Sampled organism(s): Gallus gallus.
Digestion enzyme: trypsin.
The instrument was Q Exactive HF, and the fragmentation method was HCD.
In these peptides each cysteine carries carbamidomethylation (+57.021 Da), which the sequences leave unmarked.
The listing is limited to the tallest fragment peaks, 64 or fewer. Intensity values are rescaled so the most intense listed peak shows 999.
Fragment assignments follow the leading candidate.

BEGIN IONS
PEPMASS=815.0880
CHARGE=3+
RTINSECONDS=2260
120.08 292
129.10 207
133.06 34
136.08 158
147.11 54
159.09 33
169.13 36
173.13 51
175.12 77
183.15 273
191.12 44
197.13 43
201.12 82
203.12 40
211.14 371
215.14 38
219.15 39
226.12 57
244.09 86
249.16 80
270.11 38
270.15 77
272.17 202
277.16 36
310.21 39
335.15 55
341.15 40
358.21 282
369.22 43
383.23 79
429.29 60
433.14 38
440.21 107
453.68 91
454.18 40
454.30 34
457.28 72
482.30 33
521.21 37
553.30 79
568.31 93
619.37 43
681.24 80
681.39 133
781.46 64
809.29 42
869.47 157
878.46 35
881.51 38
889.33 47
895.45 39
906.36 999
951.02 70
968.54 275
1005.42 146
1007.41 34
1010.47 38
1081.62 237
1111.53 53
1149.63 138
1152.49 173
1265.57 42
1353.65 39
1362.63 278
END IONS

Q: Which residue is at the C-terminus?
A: That is arginine (R).

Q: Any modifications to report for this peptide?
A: No, nothing to report.

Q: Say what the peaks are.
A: 120.08: imm F | 169.13: internal VP-CO | 173.13: a2+ | 175.12: y1+ | 183.15: internal IP-CO | 197.13: internal VP | 201.12: b2+ | 211.14: internal IP | 226.12: internal PQ | 244.09: internal GDA | 270.11: internal PGD | 270.15: b3-H2O+ | 310.21: internal VIP | 335.15: y2+ | 341.15: internal PGDA | 358.21: internal PLF | 383.23: b4-H2O+ | 440.21: internal PGDAV | 453.68: y7++ | 457.28: internal PLFV | 521.21: y4+ | 553.30: internal PGDAVI | 681.24: y5+ | 869.47: b9+ | 889.33: y7-NH3+ | 906.36: y7+ | 968.54: b10+ | 1005.42: y8+ | 1081.62: b11+ | 1152.49: y9+ | 1265.57: y10+ | 1362.63: y11+

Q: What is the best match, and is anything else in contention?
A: VTSLKPGDAVIPLFVPQCGECR (99%)